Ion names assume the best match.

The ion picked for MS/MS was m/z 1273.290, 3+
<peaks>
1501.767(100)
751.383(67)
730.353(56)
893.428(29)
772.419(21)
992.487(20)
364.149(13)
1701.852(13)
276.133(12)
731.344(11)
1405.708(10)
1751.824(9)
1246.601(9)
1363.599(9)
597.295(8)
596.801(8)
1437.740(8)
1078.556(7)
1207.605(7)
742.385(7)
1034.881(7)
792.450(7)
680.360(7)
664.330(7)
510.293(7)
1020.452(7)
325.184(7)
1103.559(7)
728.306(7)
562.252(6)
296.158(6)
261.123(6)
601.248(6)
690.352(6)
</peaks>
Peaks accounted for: 261.123 [internal YP] | 276.133 [internal FQ] | 296.158 [internal PPT] | 364.149 [b3] | 510.293 [internal PPTTI] | 562.252 [y4] | 730.353 [y6] | 742.385 [y13-H2O++] | 751.383 [y13++] | 893.428 [y7] | 992.487 [y8] | 1501.767 [y13] | 1701.852 [y15]
Top hit: TDFQGGSASTLFDSVQSQLFSLPPTTIVYPAHDYK
Confidence: about even, 60%
Also possible: nothing close
Precursor neutral mass: 3816.848 Da

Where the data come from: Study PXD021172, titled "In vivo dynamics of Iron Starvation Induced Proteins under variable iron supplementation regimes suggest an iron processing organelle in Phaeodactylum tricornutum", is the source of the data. This sample is of Phaeodactylum tricornutum origin. Conditions of this sample: material: cells. Enzyme: trypsin. Instrument for these spectra: Q Exactive Plus.